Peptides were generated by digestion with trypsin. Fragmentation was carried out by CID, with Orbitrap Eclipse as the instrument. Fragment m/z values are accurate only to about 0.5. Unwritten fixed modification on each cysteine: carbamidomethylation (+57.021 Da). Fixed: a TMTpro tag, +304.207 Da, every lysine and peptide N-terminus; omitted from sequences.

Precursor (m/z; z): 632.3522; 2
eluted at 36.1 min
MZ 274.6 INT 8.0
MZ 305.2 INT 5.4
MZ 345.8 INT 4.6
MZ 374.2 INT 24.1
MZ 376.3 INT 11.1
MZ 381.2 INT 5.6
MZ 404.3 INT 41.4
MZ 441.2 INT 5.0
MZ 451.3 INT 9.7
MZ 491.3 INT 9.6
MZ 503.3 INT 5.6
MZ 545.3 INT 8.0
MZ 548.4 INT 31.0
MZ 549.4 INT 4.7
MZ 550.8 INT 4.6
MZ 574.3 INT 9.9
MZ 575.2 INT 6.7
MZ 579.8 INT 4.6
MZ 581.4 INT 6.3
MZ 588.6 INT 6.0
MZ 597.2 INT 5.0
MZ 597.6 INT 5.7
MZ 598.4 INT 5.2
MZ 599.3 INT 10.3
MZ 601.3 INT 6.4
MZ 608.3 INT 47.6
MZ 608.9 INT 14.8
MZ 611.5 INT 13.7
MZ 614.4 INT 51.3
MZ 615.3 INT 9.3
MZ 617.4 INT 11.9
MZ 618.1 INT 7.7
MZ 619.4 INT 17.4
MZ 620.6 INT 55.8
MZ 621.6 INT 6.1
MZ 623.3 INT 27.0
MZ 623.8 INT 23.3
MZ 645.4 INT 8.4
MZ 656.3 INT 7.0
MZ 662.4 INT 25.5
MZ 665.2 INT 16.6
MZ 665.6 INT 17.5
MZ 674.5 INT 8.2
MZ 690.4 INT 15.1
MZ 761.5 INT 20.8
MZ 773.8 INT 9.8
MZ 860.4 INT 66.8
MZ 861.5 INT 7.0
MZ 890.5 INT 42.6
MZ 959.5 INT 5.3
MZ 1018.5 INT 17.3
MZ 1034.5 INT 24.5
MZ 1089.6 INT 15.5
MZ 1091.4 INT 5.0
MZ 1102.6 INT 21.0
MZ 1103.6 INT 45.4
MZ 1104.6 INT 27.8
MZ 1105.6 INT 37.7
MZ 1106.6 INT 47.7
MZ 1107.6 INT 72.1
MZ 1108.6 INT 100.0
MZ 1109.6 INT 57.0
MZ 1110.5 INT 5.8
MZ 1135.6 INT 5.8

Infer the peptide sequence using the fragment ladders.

Neutral mass 1262.690 Da (precursor m/z 632.3522, 2+).

y-ion series, C-terminus onward, starting at 19.018 (water plus a proton):
y ion 374.2: +355.2 = an open gap
y ion 503.3: +129.1 = E
y ion 574.3: +71.0 = A
y ion 645.4: +71.1 = A
y ion 860.4: +215.0 = a gap, perhaps N + T, or Q + S
Last y ion to MH+: 403.3 = V with the terminal +304.21

b-ion series, N-terminus onward, starting at 1.007 (a proton):
b1 404.3: +403.3 = V with the terminal +304.21
b2 491.3: +87.0 = S
b3 619.4: +128.1 = Q
b4 690.4: +71.0 = A
b5 761.5: +71.1 = A
b6 890.5: +129.0 = E
b7 1018.5: +128.0 = Q
b8 1089.6: +71.1 = A
Taking water and the last b ion from MH+ leaves 156.1 = R

VSQAAEQAR, calculated mass 1262.690 Da, is the peptide that was matched.

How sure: 99%
Explained peaks: 860.4 y8, 890.5 b6, 404.3 b1, 623.3 parent-H2O^2+, 662.4 a4, 374.2 y3, 761.5 b5, 619.4 b3, 1018.5 b7, 1089.6 b8, 690.4 b4, 376.3 a1, 574.3 y5, 491.3 b2, 645.4 y6, 861.5 y8 M+1, 601.3 b3-H2O, 503.3 y4